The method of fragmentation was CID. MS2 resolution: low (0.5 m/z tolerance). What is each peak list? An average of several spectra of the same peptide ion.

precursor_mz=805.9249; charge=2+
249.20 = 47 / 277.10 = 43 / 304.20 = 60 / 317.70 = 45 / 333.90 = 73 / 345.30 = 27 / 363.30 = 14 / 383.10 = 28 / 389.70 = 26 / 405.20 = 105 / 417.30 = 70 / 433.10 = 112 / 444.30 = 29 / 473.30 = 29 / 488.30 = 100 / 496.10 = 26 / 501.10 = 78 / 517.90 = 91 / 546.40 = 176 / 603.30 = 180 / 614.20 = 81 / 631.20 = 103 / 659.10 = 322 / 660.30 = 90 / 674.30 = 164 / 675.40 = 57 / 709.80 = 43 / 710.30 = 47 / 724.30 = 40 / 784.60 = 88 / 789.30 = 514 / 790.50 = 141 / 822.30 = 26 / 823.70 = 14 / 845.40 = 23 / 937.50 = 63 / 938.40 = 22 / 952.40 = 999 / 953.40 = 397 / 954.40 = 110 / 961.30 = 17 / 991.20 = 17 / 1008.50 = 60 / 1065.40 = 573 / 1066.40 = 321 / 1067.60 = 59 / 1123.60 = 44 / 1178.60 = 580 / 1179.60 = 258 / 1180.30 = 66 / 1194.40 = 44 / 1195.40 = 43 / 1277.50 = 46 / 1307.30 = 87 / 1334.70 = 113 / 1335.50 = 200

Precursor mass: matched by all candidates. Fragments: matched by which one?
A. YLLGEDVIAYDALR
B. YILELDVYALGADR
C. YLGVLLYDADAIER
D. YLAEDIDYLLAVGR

C, which is YLGVLLYDADAIER. How many b and y ions match? 5 for A, 6 for B, 23 for C and 3 for D.

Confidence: 99%
What each peak is: 952.40 y_8, 1178.60 y_10, 1065.40 y_9, 789.30 y_7, 953.40 y_8 isotope, 1066.40 y_9 isotope, 1179.60 y_10 isotope, 603.30 y_5, 546.40 b_5, 674.30 y_6, 1334.70 y_12, 433.10 b_4, 405.20 a_4, 488.30 y_4, 417.30 y_3, 937.50 b_8, 304.20 y_2, 1008.50 b_9, 675.40 y_6 isotope, 249.20 a_2, 1277.50 y_11, 1123.60 b_10, 277.10 b_2, 724.30 y_13++, 822.30 b_7, 938.40 b_8 isotope